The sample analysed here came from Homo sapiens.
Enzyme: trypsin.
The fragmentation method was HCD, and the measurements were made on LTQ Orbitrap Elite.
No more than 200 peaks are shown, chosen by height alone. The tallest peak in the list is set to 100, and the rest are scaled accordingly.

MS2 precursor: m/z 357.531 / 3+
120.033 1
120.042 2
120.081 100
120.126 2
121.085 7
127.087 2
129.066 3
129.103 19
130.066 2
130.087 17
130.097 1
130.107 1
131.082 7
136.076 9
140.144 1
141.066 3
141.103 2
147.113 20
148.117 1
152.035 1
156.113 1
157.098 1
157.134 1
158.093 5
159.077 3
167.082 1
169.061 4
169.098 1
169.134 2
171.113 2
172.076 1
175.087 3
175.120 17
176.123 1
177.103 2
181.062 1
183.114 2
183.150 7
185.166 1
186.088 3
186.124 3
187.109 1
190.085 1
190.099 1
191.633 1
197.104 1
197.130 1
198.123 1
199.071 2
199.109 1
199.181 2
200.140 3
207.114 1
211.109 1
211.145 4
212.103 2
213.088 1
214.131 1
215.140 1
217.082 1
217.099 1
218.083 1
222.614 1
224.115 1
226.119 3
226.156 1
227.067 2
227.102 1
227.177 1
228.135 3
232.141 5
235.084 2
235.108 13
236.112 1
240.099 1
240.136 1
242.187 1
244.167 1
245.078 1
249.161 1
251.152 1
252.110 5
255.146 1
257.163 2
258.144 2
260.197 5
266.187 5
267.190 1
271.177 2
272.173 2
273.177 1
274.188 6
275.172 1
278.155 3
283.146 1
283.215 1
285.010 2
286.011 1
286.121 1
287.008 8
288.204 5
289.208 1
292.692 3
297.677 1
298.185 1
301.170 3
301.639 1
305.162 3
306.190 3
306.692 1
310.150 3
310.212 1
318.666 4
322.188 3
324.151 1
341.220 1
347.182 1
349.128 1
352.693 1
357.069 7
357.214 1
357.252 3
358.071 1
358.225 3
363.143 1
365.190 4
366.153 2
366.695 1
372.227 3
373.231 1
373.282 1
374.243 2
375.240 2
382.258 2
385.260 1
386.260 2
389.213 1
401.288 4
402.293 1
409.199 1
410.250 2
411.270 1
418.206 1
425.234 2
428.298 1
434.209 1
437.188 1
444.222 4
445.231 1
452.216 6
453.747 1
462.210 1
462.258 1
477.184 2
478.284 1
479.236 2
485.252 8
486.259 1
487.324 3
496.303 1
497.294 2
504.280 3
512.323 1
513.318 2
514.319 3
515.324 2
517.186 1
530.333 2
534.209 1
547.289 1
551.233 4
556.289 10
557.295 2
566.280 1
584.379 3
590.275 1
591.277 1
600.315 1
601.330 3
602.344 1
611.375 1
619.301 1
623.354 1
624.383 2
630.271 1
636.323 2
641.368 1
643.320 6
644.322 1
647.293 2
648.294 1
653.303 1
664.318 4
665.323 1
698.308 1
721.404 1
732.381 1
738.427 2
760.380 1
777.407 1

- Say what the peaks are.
  147.113 → y1 +K
260.197 → y2 +L
373.282 → y3 +L
487.324 → y4 +N
244.167 → y4^2
624.383 → y5 +H
738.427 → y6 +N
462.258 → y8^2 +GQ
698.308 → b6
129.103 → y1-H2O
130.087 → y1-NH3
242.187 → y2-H2O
721.404 → y6-NH3
425.234 → y7-NH3^2
453.747 → y8-NH3^2
177.103 → a2
305.162 → a3
341.220 → NLL internal
366.153 → NHN internal
437.188 → GQNH internal
479.236 → NHNL internal
120.081 → immonium F
121.085 → immonium F 13C
148.117 → y1 13C

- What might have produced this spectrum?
  FGQNHNLLK (0.99)